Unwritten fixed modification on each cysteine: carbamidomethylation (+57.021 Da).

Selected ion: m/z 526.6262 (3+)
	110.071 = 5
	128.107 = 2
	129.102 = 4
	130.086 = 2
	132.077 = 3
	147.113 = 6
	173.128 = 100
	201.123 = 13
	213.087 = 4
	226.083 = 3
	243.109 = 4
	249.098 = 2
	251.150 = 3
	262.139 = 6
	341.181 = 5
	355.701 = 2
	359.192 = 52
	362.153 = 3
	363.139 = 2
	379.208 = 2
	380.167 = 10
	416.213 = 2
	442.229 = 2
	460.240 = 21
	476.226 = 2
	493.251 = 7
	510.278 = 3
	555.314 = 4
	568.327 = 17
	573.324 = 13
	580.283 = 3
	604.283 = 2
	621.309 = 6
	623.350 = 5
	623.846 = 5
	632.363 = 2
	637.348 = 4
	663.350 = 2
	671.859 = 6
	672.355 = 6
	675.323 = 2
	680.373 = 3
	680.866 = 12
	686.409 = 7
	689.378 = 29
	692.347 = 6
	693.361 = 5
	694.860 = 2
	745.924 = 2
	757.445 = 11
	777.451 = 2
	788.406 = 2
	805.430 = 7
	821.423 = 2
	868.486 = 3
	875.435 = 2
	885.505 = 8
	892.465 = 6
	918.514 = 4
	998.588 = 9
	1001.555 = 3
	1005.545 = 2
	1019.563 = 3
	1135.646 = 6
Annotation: 147.113 y1 | 262.139 y2 | 359.192 y3 | 460.240 y4 | 573.324 y5 | 686.409 y6 | 757.445 y7 | 885.505 y8 | 998.588 y9 | 1135.646 y10 | 568.327 y10²⁺ | 689.378 y12²⁺ | 745.924 y13²⁺ | 201.123 b2 | 580.283 b5 | 693.361 b6 | 821.423 b7 | 892.465 b8 | 1005.545 b9 | 129.102 y1-H2O | 130.086 y1-NH3 | 341.181 y3-H2O | 442.229 y4-H2O | 555.314 y5-H2O | 623.350 y11-H2O²⁺ | 623.846 y11-NH3²⁺ | 680.373 y12-H2O²⁺ | 680.866 y12-NH3²⁺ | 875.435 b8-NH3 | 173.128 a2 | 213.087 PD internal | 243.109 NQ internal | 251.150 HL internal | 379.208 QHL internal | 380.167 NQH internal | 493.251 LNQH internal | 110.071 imm H
Assignment: SLNQHLQALLTPDK
Probability correct: 0.99
Not ruled out: n/a
Modifications: none | Chemical formula: C69H116N20O22 | Monoisotopic mass: 1576.8573 Da | Precursor mass error: -0.3 ppm | Bonds covered: 12 of 13

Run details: The sample: run type: standard. Fragmentation type: HCD. The sample consists of synthetic peptides.